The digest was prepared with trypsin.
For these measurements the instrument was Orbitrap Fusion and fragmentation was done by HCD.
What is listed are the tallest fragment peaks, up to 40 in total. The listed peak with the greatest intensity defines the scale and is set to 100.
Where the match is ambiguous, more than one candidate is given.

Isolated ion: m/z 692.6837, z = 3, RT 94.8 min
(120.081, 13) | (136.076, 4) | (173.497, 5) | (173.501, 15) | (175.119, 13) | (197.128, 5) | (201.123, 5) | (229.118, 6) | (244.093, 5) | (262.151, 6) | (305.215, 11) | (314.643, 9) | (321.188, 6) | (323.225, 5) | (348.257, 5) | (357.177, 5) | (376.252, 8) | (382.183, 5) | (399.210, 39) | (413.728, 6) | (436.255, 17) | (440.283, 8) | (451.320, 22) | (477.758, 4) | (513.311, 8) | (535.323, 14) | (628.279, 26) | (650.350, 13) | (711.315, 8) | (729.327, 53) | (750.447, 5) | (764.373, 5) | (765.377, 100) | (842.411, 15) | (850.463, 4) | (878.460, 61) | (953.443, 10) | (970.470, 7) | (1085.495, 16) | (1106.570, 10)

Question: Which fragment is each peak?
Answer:
175.119: y1 +R
262.151: y2 +S
399.210: y3 +H
628.279: y6 +GGD
314.643: y6 2+
729.327: y7 +T
842.411: y8 +I
970.470: y9 +Q
1085.495: y10 +D
436.255: b1 +(tmtpro)-M
535.323: b2 +V
650.350: b3 +D
765.377: b4 +D
878.460: b5 +L
1106.570: b7 +LD
382.183: y3-NH3
711.315: y7-H2O
953.443: y9-NH3
850.463: a5
201.123: int(DL-CO)
229.118: int(DL)
244.093: int(DQ)
357.177: int(LDQ)
305.215: tag ion

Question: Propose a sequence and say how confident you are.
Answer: (tmtpro)-MVDDLLDQITGGDHSR
P(correct): 99%
Other contenders: nothing close

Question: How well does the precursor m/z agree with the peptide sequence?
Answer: A theoretical m/z of 692.6832 puts the error at +0.7 ppm.